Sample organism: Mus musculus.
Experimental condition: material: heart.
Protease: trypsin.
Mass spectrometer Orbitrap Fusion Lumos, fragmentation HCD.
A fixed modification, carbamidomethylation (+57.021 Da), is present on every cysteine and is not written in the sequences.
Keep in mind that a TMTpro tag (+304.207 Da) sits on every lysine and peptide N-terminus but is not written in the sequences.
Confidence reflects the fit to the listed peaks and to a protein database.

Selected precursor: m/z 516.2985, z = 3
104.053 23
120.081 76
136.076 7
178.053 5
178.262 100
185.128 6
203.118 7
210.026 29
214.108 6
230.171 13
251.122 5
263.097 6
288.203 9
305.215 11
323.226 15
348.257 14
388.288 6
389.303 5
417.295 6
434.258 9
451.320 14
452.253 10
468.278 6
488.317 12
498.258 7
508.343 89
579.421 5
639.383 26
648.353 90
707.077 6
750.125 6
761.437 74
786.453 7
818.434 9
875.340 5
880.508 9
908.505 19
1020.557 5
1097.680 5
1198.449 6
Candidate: EVDLFMGK
Probability: 99%
Modifications: only the fixed ones
Molecular formula: C58[13C]14H117N11[15N]4O19S
Calculated mass: 1545.8722 Da
Error: +1.0 ppm
Explained intensity: 58%
Cleavages seen: 6 of 7
Observed mass: 1545.874 Da
Order taken from the database: V2-D3
Peak identities: y1 +K 451.320 | y2 +G 508.343 | y3 +M 639.383 | y4 +F 786.453 | b1 +E 434.258 | b3 +VD 648.353 | b4 +L 761.437 | b5 +F 908.505 | a5 880.508 | Imm-M 104.053 | Imm-F 120.081 | whole tag 305.215